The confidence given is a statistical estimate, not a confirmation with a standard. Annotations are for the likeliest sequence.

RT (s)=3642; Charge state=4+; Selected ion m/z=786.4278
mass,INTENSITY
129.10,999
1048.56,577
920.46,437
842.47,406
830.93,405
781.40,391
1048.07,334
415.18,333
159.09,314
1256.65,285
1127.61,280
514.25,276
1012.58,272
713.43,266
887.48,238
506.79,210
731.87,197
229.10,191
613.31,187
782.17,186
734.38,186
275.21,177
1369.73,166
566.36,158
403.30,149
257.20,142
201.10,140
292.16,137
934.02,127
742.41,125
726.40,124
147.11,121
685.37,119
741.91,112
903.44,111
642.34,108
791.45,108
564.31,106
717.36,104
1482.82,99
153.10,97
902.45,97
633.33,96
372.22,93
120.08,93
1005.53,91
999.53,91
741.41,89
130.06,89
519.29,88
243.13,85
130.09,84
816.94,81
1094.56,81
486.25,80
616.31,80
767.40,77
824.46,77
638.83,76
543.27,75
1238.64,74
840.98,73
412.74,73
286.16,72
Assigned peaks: y1+ +K (147.11); y2+ +K (275.21); y3+ +K (403.30); y4+ +Y (566.36); y5+ +F (713.43); y6+ +E (842.47); y8+ +GI (1012.58); y8++ (506.79); y9+ +D (1127.61); y9++ (564.31); y10+ +E (1256.65); y11+ +L (1369.73); y11++ (685.37); y12+ +L (1482.82); y12++ (741.91); y13++ +V (791.45); y14++ +V (840.98); y15++ +W (934.02); y16++ +M (999.53); y17++ +P (1048.07); y25+++ (1005.53); b4+ (372.22); b5+ +F (519.29); b6+ +N (633.33); b7+ +T (734.38); b8+ +W (920.46); b9+ +K (1048.56); b11++ +PM (638.83); b12++ +W (731.87); b13++ +V (781.40); b14++ +V (830.93); b15++ +L (887.48); b19++ (1094.56); y1-H2O+ (129.10); y1-NH3+ (130.09); y2-H2O+ (257.20); y6-H2O+ (824.46); y6-H2O++ (412.74); y10-H2O+ (1238.64); b6-NH3+ (616.31); b7-NH3+ (717.36); b8-H2O+ (902.45); b8-NH3+ (903.44); precursor-NH3++++ (782.17); internal-PM-CO (201.10); internal-PM (229.10); internal-LE (243.13); internal-WV (286.16); internal-YK (292.16); internal-PMW (415.18); internal-PMWV (514.25); internal-WKPM (543.27); internal-PMWVV (613.31); internal-PMWVVL (726.40); imm(F) (120.08); imm(W) (159.09); y12++ isotope (742.41)
Interpretation: KGSVFNTWKPMWVVLLEDGIEFYKKK, probability 99%
Modified residues: none
Monoisotopic mass: 3141.6725 Da
Backbone bonds with an ion: 23 of 25
From protein: Pleckstrin (PLEK, P08567)
Taxon: Homo sapiens
Measured neutral mass: 3141.682 Da
Order not fixed by the main ion series: G2-V4

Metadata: Organism: Homo sapiens. Proteolysis was carried out with trypsin. Method used for fragmentation: HCD.